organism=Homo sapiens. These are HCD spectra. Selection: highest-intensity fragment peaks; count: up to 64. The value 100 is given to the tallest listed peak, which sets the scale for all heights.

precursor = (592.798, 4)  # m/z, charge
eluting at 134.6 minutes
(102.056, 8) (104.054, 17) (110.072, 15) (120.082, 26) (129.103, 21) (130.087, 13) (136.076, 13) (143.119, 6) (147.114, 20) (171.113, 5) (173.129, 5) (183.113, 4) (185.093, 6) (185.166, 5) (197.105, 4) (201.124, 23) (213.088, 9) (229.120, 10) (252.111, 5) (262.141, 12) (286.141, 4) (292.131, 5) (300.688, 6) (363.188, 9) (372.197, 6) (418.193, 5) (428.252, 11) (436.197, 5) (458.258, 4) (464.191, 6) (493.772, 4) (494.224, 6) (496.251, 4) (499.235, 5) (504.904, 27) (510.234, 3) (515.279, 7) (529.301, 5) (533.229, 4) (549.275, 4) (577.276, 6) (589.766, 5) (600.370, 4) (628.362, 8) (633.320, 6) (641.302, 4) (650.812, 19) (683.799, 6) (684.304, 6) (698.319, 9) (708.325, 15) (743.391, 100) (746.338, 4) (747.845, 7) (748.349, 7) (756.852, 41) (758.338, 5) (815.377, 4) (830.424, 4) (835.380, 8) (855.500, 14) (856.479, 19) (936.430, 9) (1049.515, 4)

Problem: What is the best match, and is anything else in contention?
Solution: GRIMGLDLPDGGHLTHGFMTDK
Estimated confidence: almost certain
Other contenders: -

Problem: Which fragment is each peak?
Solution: imm. M (104.054) | imm. H (110.072) | imm. F (120.082) | y1-H2O (129.103) | y1-NH3 (130.087) | int. GL-CO (143.119) | y1 (147.114) | int. GL (171.113) | int. PD-CO (185.093) | b2-NH3 (197.105) | int. LD-CO (201.124) | int. PD (213.088) | int. LD (229.120) | int. GGH (252.111) | y2 (262.141) | int. GLD (286.141) | y3 (363.188) | b7++ (372.197) | y7++ (418.193) | b4 (458.258) | int. PDGGH (464.191) | y14+++ (504.904) | b5 (515.279) | int. PDGGHL (577.276) | a6 (600.370) | b6 (628.362) | y5 (641.302) | y12++ (650.812) | y6 (698.319) | y13++ (708.325) | b7 (743.391) | y14-H2O++ (747.845) | y14-H2O++ M+1 (748.349) | y14++ (756.852) | y7 (835.380) | b8 (856.479) | y8 (936.430) | y9 (1049.515)

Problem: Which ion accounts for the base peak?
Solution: The m/z 743.391 peak is b7, meaning the first 7 residues (GRIMGLD), charge 1+.